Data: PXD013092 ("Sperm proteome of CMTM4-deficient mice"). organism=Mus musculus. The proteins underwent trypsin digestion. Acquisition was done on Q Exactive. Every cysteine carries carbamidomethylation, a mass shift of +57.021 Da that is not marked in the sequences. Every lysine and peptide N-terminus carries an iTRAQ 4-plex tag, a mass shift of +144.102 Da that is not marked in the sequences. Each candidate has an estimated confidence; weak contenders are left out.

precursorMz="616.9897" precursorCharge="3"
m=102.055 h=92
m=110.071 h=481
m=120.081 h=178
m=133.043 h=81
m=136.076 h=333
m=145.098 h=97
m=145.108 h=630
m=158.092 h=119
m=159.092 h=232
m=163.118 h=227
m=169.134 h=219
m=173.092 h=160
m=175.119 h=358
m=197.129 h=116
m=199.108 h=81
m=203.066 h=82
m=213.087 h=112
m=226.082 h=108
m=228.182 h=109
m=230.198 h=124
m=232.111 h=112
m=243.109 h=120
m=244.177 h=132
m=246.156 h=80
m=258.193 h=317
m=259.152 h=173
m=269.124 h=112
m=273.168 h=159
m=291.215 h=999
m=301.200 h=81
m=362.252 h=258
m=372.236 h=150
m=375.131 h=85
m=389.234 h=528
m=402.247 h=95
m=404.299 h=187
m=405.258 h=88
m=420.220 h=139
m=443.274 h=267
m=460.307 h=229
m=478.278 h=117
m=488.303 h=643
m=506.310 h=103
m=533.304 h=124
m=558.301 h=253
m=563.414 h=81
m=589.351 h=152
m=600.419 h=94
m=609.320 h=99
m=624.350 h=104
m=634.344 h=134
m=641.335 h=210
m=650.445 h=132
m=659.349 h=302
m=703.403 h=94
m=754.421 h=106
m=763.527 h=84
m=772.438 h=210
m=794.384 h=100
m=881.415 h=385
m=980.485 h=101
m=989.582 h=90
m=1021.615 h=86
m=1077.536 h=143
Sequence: QIGDTLPVSCTISASR - 99%
Error: -3.3 ppm; Source protein: CD166 antigen (Alcam, Q61490); Organism: Mus musculus; Measured neutral mass: 1847.947 Da
Marked peaks:
| m/z | ion |
|---|---|
| 133.043 | imm C(cam) |
| 145.108 | intact tag |
| 158.092 | y1-NH3 |
| 175.119 | y1 |
| 273.168 | b1 |
| 420.220 | y4 |
| 443.274 | b3 |
| 533.304 | y5 |
| 558.301 | b4 |
| 641.335 | b5-H2O |
| 659.349 | b5 |
| 754.421 | b6-H2O |
| 772.438 | b6 |
| 794.384 | y7 |
| 881.415 | y8 |
| 980.485 | y9 |
| 1077.536 | y10 |